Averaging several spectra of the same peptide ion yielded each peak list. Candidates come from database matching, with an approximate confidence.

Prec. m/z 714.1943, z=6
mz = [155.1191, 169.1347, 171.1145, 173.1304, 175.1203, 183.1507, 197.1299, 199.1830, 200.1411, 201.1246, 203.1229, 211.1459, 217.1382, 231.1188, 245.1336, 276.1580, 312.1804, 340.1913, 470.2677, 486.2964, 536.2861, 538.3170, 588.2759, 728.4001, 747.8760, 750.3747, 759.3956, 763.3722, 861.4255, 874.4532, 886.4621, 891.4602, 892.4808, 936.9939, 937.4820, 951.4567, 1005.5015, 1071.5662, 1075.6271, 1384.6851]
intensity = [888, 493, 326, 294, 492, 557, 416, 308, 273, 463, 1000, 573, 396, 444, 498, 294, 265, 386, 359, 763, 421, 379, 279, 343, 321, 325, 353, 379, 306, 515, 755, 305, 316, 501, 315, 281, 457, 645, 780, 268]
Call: VMEGIRIENATHAPLDFDTNIATTITAHDAGYINQPLEK
ID confidence: tentative
Ion assignments: [(276.1580, "y2"), (486.2964, "y4"), (728.4001, "y6"), (231.1188, "b2"), (874.4532, "b16++"), (1005.5015, "b18++"), (203.1229, "a2"), (340.1913, "int(PLE)"), (588.2759, "int(PLDFD)")]

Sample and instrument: The specimen is from Escherichia coli. Peptide fragmentation: HCD.